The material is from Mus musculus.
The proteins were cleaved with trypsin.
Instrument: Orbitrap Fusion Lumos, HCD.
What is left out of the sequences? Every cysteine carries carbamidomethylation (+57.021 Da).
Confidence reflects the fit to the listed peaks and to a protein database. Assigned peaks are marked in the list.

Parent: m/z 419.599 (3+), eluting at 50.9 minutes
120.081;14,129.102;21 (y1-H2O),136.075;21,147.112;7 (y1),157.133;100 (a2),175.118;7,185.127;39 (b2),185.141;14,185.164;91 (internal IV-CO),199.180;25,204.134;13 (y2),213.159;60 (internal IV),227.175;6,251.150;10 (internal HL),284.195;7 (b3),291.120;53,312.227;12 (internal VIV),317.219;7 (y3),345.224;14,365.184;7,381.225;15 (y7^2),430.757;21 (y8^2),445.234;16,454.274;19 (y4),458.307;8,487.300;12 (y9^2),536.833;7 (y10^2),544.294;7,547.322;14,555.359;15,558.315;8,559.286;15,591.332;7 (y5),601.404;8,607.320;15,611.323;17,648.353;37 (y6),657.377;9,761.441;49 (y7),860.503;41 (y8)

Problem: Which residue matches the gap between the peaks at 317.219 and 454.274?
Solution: A gap of 137.055 fits histidine (H), residue mass 137.059.

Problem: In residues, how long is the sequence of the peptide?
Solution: Number of residues: 12.

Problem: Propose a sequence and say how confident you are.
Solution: AIVIVLGHHLGK
How sure: very strong
Other candidates: n/a